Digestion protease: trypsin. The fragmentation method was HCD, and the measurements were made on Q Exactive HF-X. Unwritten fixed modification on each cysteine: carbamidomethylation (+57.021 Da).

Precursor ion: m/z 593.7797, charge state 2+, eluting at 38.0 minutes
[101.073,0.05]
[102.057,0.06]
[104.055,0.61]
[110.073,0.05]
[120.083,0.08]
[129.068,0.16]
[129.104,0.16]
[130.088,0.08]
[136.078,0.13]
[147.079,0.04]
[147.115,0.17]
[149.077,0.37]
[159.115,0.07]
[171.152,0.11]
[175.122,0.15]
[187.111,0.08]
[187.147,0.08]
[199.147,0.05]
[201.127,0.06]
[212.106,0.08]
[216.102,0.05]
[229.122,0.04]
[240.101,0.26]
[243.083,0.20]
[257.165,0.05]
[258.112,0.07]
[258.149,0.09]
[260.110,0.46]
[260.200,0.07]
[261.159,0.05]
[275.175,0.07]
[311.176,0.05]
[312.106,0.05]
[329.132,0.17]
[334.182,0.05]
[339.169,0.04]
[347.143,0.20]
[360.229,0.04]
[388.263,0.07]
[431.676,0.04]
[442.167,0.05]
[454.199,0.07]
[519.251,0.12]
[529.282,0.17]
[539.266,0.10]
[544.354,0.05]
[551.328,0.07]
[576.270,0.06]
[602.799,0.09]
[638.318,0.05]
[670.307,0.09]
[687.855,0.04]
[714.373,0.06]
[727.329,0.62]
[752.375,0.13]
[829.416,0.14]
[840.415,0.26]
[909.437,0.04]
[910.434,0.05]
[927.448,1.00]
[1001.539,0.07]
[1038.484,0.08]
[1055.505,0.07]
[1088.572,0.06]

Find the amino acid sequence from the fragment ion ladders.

The neutral mass is 1185.545 Da for the 2+ precursor at m/z 593.7797.

y ions read from the C-terminal end; the starting point is water plus a proton (19.018):
y1 175.122: +156.104 = R
y 539.266: +364.144 = residues left unassigned
y 670.307: +131.041 = M
y 727.329: +57.022 = G
y 840.415: +113.086 = L/I
y 927.448: +87.033 = S
y 1055.505: +128.057 = Q
Remaining mass between the last y ion and MH+: 131.05 = M

b ladder from the N-terminus, baseline proton = 1.007:
b2 260.110: +259.103 = a mass that would fit C(+57.02) + V, or M + Q
b3 347.143: +87.033 = S

Reading, N- to C-terminus: MQSLGM<gap 364.144>R (unresolved stretches are given as masses). L stands for leucine or isoleucine, which have the same mass.

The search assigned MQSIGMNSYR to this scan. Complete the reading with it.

Gap 364.144 -> NSY (364.138)
Whole peptide: calculated 1185.527 Da, measured 1185.545.

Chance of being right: 0.99
Peak labels:
| m/z | ion |
|---|---|
| 101.073 | imm(Q) |
| 104.055 | imm(M) |
| 136.078 | imm(Y) |
| 175.122 | y1 |
| 201.127 | int(SI) |
| 216.102 | int(QS) |
| 243.083 | b2-NH3 |
| 258.149 | int(SIG) |
| 260.110 | b2 |
| 329.132 | b3-H2O |
| 347.143 | b3 |
| 519.251 | y9-H2O++ |
| 539.266 | y4 |
| 670.307 | y5 |
| 727.329 | y6 |
| 840.415 | y7 |
| 909.437 | y8-H2O |
| 927.448 | y8 |
| 1038.484 | y9-NH3 |
| 1055.505 | y9 |
Probable co-eluting peptide: VSGDDAVAIVNK [z=2] - y1 147.115, b2 187.111, y2 261.159, y3 360.229, y5 544.354, y10 1001.539, y11 1088.572